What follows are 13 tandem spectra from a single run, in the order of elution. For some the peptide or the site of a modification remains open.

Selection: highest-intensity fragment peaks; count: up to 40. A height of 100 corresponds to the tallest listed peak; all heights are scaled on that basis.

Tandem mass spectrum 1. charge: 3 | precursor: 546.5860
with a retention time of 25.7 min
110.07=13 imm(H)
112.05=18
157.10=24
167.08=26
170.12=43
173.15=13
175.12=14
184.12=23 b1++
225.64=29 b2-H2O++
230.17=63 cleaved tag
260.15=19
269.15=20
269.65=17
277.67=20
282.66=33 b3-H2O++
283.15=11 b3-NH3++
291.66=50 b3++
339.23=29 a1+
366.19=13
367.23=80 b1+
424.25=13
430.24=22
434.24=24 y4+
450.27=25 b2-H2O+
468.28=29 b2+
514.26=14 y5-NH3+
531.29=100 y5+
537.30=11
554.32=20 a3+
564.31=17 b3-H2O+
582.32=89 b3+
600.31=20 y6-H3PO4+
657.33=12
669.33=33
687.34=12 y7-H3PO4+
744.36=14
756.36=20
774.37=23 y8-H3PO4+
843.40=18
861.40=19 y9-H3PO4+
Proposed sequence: [+229.1629]-HTNPSSSS[+79.9663]PGTRT
Certainty: 0.90
Other contenders: [+229.1629]-HTNPSSS[+79.9663]SPGTRT [0.05]
Mods: a TMT 6/10/11-plex tag on the N-terminus and phosphorylation on S8
Calculated mass: 1636.7409 Da
Cleavages seen: 5 of 12
Residues whose order the peaks leave open: P4-S8, G10-T13

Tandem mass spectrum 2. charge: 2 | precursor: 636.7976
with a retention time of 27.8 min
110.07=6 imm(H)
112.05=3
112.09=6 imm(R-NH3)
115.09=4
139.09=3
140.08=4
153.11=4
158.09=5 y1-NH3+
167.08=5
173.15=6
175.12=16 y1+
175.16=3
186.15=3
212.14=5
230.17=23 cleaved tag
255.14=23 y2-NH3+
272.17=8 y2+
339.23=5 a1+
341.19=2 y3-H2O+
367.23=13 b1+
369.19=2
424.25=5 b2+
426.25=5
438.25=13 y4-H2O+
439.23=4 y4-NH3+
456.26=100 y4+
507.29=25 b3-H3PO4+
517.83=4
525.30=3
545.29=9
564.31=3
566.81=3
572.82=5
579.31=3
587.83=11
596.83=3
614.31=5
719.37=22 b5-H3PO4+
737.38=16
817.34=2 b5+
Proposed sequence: [+229.1629]-HGT[+79.9663]PDPSPR
Certainty: 0.85
Other contenders: [+229.1629]-HGTPDPS[+79.9663]PR [0.10]
Mods: a TMT 6/10/11-plex tag on the N-terminus and phosphorylation on T3
Calculated mass: 1271.5863 Da
Cleavages seen: 5 of 8
Residues whose order the peaks leave open: T3-D5, P6-S7

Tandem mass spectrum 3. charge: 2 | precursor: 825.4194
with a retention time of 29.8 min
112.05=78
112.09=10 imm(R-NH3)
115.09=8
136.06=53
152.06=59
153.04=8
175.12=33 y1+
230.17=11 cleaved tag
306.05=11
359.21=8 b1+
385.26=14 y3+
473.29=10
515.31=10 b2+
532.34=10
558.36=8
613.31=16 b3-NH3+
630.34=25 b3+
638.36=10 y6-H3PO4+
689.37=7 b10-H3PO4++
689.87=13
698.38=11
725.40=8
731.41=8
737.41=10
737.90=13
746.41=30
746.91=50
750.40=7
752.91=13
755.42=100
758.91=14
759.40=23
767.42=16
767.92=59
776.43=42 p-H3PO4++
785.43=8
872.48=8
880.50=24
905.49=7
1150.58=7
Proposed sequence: [+229.1629]-ERDQRPSS[+79.9663]PIR
Certainty: 0.85
Other contenders: [+229.1629]-ERDQRPS[+79.9663]SPIR [0.15]
Mods: a TMT 6/10/11-plex tag on the N-terminus and phosphorylation on S8
Calculated mass: 1648.8249 Da
Cleavages seen: 5 of 10
Residues whose order the peaks leave open: Q4-S8, P9-I10

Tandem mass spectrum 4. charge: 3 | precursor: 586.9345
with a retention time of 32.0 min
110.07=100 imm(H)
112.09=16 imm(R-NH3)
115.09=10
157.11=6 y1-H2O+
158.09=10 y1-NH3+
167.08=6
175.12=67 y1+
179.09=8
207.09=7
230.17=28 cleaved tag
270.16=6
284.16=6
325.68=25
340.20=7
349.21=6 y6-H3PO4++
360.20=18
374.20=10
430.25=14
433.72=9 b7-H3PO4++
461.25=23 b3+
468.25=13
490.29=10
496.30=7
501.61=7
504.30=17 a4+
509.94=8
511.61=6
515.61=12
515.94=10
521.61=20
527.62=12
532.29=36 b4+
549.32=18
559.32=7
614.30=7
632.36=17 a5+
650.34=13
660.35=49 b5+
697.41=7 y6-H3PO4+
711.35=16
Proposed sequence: [+229.1629]-GSSAQHS[+79.9663]PSS[+79.9663]LRR
Certainty: 0.50
Other contenders: [+229.1629]-GSSAQHS[+79.9663]PS[+79.9663]SLRR [0.40]

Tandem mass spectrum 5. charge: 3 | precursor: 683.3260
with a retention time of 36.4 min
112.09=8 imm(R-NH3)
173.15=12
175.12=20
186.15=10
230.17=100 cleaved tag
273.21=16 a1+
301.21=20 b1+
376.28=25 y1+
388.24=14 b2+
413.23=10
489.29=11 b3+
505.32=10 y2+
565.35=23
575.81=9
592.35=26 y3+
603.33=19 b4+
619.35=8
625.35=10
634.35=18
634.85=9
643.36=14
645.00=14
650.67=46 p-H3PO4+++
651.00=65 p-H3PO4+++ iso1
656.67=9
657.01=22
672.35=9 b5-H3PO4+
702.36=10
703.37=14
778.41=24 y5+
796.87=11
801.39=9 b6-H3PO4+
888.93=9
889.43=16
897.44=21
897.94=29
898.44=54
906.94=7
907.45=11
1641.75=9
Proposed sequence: [+229.1629]-ASTNS[+79.9663]ETNRGESEK[+229.1629]
Certainty: 0.80
Other contenders: [+229.1629]-ASTNSET[+79.9663]NRGESEK[+229.1629] [0.20]

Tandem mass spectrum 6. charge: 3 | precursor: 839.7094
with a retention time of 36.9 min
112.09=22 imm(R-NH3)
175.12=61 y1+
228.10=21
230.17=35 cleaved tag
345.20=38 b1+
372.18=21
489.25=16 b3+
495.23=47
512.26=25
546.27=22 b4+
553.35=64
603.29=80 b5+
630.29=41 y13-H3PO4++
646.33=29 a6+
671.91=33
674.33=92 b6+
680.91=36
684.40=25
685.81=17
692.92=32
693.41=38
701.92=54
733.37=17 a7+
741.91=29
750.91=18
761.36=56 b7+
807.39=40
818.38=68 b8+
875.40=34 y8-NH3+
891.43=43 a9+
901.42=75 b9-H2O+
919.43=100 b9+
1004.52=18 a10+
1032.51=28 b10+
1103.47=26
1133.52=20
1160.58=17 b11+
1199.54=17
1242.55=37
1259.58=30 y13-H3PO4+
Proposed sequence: [+229.1629]-DGSGGASGTLQPS[+79.9663]SGGGSSNSRER
Certainty: 0.40
Other contenders: [+229.1629]-DGSGGASGTLQPSS[+79.9663]GGGSSNSRER [0.25]; [+229.1629]-DGSGGASGTLQPSSGGGSSNS[+79.9663]RER [0.10]; [+229.1629]-DGSGGASGTLQPSSGGGSS[+79.9663]NSRER [0.05]

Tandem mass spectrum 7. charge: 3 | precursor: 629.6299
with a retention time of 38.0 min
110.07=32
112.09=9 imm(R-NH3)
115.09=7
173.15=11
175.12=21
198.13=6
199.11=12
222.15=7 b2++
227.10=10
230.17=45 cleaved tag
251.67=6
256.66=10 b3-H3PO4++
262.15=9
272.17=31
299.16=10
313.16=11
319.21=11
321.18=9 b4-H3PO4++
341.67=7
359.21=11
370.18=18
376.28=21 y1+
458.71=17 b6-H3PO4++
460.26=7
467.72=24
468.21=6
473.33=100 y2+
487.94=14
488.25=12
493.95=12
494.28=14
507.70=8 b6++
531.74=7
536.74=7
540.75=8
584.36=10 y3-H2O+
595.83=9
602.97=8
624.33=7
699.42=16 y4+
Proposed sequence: [+229.1629]-GRS[+79.9663]EC[+57.0215]DSSPEPK[+229.1629]
Certainty: 0.98
Mods: a TMT 6/10/11-plex tag on the N-terminus, phosphorylation on S3, carbamidomethylation on C5 and a TMT 6/10/11-plex tag on K12
Calculated mass: 1885.8647 Da
Cleavages seen: 5 of 11
Residues whose order the peaks leave open: G1-R2, S3-D6, P9-E10

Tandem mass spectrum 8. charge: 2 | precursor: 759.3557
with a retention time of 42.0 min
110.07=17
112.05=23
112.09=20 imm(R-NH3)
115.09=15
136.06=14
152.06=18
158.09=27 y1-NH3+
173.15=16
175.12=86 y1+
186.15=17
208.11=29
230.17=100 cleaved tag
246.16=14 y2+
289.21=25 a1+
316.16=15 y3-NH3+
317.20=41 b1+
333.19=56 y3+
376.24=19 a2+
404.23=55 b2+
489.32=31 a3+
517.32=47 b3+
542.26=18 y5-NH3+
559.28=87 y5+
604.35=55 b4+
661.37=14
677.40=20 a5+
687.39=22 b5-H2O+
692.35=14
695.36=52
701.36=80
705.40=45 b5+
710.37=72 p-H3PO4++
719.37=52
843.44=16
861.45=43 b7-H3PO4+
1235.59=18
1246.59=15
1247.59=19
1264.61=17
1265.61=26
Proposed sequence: [+229.1629]-SSLSTSS[+79.9663]PESAR
Certainty: 0.95
Mods: a TMT 6/10/11-plex tag on the N-terminus and phosphorylation on S7
Calculated mass: 1516.6973 Da
Cleavages seen: 9 of 11
Residues whose order the peaks leave open: S6-S7, P8-E9

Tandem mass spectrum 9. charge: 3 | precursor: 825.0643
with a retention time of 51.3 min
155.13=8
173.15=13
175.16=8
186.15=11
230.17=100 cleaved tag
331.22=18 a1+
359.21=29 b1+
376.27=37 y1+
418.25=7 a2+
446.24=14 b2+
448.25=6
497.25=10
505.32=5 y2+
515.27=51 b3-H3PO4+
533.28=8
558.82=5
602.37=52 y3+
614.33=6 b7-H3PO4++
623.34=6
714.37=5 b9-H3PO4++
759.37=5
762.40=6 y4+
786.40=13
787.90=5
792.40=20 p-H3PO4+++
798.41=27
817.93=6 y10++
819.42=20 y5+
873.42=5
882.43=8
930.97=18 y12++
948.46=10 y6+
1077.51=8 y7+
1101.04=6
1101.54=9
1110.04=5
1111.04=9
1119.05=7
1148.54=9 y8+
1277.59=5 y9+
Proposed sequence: [+229.1629]-ESS[+79.9663]PEK[+229.1629]EAEEGC[+57.0215]PEK[+229.1629]
Certainty: 0.99
Mods: a TMT 6/10/11-plex tag on the N-terminus, phosphorylation on S3, a TMT 6/10/11-plex tag on K6, carbamidomethylation on C12 and a TMT 6/10/11-plex tag on K15
Calculated mass: 2472.1700 Da
Cleavages seen: 13 of 14
Residues whose order the peaks leave open: P4-E5

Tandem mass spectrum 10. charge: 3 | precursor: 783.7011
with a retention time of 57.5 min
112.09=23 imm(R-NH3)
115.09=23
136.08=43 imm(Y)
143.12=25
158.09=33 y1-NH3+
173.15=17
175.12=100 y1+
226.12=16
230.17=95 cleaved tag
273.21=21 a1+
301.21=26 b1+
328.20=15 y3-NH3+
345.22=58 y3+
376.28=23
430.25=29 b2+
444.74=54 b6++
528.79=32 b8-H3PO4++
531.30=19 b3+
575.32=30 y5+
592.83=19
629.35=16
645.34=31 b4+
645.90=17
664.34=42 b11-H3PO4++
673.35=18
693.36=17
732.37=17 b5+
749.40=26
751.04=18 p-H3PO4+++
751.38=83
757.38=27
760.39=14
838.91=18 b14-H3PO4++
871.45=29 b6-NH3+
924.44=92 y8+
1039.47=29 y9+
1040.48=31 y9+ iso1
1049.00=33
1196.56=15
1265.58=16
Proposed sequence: [+229.1629]-AETNSRVS[+79.9663]GVDGYETEGIR
Certainty: 0.99
Mods: a TMT 6/10/11-plex tag on the N-terminus and phosphorylation on S8
Calculated mass: 2348.0848 Da
Cleavages seen: 11 of 18
Residues whose order the peaks leave open: V7-V10, G12-E14, T15-E16, G17-I18

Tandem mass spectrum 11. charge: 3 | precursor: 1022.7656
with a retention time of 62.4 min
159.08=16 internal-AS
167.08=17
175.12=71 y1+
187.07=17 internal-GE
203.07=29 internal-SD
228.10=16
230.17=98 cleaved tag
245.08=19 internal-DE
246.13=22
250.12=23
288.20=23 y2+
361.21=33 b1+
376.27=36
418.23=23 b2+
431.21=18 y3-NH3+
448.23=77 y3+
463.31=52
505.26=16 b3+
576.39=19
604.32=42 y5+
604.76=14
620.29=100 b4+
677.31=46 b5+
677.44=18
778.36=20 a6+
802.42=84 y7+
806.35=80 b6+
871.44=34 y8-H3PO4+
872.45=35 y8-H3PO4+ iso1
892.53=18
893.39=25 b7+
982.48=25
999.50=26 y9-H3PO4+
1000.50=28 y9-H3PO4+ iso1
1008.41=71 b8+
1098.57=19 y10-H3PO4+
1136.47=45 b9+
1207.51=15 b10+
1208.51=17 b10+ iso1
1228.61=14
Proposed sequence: [+229.1629]-MGSDGESDQASGTSSDEVQS[+79.9663]PTGVC[+57.0215]LR
Certainty: 0.98
Mods: a TMT 6/10/11-plex tag on the N-terminus, phosphorylation on S20 and carbamidomethylation on C25
Calculated mass: 3065.2794 Da
Cleavages seen: 15 of 26
Residues whose order the peaks leave open: S11-S20, P21-T22, G23-V24

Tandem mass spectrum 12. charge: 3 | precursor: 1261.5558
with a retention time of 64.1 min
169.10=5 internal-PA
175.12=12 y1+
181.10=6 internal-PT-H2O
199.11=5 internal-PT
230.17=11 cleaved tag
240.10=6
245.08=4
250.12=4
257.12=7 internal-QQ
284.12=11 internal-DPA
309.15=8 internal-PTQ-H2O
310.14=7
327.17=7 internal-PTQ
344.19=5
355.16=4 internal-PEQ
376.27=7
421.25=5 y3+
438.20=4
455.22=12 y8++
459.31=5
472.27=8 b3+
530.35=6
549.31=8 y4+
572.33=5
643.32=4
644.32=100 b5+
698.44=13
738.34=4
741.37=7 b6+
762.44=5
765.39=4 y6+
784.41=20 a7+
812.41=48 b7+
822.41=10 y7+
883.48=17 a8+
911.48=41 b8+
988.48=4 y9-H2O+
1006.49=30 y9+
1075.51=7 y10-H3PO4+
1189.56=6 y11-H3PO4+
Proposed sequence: [+229.1629]-GGQGDPAVPTQQPADPST[+79.9663]PEQQNS[+79.9663]PSGSEQFVR
Certainty: 0.55
Other contenders: [+229.1629]-GGQGDPAVPTQQPADPS[+79.9663]TPEQQNS[+79.9663]PSGSEQFVR [0.30]; [+229.1629]-GGQGDPAVPT[+79.9663]QQPADPSTPEQQNS[+79.9663]PSGSEQFVR [0.05]

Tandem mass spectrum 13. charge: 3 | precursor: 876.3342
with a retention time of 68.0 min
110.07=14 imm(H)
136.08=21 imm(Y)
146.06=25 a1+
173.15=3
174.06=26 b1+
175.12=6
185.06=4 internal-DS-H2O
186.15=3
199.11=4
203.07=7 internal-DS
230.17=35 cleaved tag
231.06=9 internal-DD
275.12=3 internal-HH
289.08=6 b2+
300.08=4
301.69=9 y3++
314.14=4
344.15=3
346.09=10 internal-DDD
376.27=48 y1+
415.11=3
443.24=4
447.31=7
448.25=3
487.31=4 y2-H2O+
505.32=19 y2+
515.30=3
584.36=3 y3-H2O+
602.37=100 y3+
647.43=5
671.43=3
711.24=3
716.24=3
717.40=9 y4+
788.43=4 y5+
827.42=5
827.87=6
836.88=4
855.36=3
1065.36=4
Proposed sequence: [+42.0106]-MDDDSYS[+79.9663]HHS[+79.9663]GLEYADPEK[+229.1629]
Certainty: 0.20
Other contenders: [+42.0106]-MDDDSYSHHS[+79.9663]GLEY[+79.9663]ADPEK[+229.1629] [0.10]; [+42.0106]-MDDDS[+79.9663]YSHHS[+79.9663]GLEYADPEK[+229.1629] [0.10]; [+42.0106]-MDDDSY[+79.9663]SHHS[+79.9663]GLEYADPEK[+229.1629] [0.10]

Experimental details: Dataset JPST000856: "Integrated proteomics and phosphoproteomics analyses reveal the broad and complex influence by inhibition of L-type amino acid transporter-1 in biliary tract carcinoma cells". Sampled organism(s): Homo sapiens. Cells treated with JPH203 for 1 day; proteins digested, TMT-labelled, phosphopeptides enriched by immobilized metal affinity chromatography (IMAC) or whole proteome analysed; fractionated; LC-MS/MS on Q Exactive with MS2-based TMT quantitation. The sample: strain: HuCCT1; material: biliary tract cancer cells; extract: IMAC phosphopeptide enrichment. Protein cleavage by trypsin. Data acquired on Q Exactive.